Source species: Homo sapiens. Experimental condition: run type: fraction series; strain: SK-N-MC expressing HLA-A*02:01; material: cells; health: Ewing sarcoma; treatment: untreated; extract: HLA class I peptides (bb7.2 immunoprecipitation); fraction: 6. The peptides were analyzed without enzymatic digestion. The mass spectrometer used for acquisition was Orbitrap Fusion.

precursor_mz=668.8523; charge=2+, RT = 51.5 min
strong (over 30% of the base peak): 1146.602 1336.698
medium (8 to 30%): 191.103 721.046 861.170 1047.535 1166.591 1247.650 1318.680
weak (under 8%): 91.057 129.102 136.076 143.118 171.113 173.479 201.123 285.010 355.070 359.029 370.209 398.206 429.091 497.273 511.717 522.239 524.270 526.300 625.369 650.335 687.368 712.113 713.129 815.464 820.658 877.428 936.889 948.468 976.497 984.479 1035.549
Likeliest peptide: AVMGYKPGSGVVTA
Posterior probability: 0.99
Theoretical neutral mass: 1335.6857 Da
Explained intensity: 74%
Bonds covered: 8 of 13
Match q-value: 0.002
Protein: Large subunit GTPase 1 homolog (LSG1, Q9H089)
Location: 611-624
Species: Homo sapiens
Neutral mass: 1335.690 Da
Peaks accounted for: 191.103 -> y2, 687.368 -> y8, 815.464 -> y9, 1035.549 -> y11, 1166.591 -> y12, 171.113 -> b2, 522.239 -> b5, 650.335 -> b6, 948.468 -> b10, 1047.535 -> b11, 524.270 -> b11^2+, 1146.602 -> b12, 1247.650 -> b13, 143.118 -> a2, 1336.698 -> prec, 201.123 -> int VT, 370.209 -> int KPGS, 398.206 -> int PGSGV, 497.273 -> int PGSGVV, 136.076 -> Y immonium